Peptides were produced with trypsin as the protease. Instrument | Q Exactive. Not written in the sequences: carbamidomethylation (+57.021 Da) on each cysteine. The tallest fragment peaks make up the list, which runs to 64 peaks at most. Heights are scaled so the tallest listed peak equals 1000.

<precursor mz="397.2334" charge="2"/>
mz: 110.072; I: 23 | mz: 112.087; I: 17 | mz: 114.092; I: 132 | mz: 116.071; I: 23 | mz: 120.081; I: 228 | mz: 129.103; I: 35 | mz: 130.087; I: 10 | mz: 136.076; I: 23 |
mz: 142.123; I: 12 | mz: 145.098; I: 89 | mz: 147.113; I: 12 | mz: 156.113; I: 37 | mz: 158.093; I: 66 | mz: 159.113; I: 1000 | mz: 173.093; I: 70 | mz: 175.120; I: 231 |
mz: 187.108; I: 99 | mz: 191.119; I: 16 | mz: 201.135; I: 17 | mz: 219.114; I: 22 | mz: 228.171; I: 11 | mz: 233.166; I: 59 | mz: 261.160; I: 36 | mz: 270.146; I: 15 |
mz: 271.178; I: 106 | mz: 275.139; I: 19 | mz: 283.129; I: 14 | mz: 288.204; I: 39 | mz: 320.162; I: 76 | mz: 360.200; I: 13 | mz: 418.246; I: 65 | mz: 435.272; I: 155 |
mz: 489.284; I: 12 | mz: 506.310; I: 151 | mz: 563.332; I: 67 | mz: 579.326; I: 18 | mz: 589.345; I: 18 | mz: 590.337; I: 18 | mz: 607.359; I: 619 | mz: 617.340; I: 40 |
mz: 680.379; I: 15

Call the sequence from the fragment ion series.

From precursor m/z 397.2334 and charge 2+, the neutral mass comes to 792.452 Da.

The y-ion series, read from the C-terminus, with a start of 19.018 (water plus a proton):
y1 175.120: +156.102 = R
y2 288.204: +113.084 = L/I
y3 435.272: +147.068 = F
y4 506.310: +71.038 = A
y5 607.359: +101.049 = T
Spacing between the final y ion and MH+: 186.10 = perhaps S + V (order unknown)

What the steps support is [gap 186.10]TAFLR; they leave the rest open. I and L are not distinguished.

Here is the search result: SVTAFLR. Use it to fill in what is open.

SV accounts for the 186.10 gap (calc. 186.100).
The whole peptide comes to 792.449 Da, against 792.452 measured.

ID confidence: very high
Peak identities: 175.12 is y1, 288.20 is y2, 435.27 is y3, 506.31 is y4, 607.36 is y5, 187.11 is b2, 158.09 is y1-NH3, 271.18 is y2-NH3, 418.25 is y3-NH3, 489.28 is y4-NH3, 589.35 is y5-H2O, 590.34 is y5-NH3, 270.15 is b3-H2O, 159.11 is a2, 145.10 is internal TA-CO, 173.09 is internal TA, 191.12 is internal AF-CO, 219.11 is internal AF, 233.17 is internal FL-CO, 261.16 is internal FL, 320.16 is internal TAF, 112.09 is immonium R-NH3, 120.08 is immonium F